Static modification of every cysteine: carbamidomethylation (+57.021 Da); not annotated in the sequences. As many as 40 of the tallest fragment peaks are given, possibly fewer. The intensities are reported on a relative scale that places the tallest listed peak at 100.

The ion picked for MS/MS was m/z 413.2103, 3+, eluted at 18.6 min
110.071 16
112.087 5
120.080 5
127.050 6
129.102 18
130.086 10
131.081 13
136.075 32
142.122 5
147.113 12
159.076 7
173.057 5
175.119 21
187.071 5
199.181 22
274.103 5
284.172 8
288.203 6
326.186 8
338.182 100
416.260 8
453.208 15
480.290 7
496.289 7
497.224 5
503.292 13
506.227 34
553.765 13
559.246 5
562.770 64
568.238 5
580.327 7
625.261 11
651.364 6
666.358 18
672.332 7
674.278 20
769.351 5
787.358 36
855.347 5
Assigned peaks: 175.119 (y_1); 338.182 (y_2); 453.208 (y_3); 568.238 (y_4); 625.261 (y_5); 855.347 (y_7); 506.227 (y_8++); 562.770 (y_9++); 497.224 (y_8-H2O++); 553.765 (y_9-H2O++); 199.181 (a_2); 131.081 (internal TG-CO); 159.076 (internal TG); 173.057 (internal GD); 274.103 (internal TGD); 112.087 (Imm-R-NH3); 136.075 (Imm-Y)
ID: LIRETGDDYR, 0.99
Modified residues: none; Monoisotopic mass: 1236.6099 Da; Bonds covered: 8 of 9; Measured neutral mass: 1236.609 Da; Order not shown by the fragments: E4-T5

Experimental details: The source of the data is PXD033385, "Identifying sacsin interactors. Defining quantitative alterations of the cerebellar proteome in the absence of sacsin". Organisms in this study: Homo sapiens and Mus musculus. The sample: strain: C57BL/6; material: cerebellum; genotype: wild type; extract: whole tissue lysate (8 M urea); method: Orbitrap Exploris 480. Cleaved with trypsin. The technique used to fragment the peptides was HCD.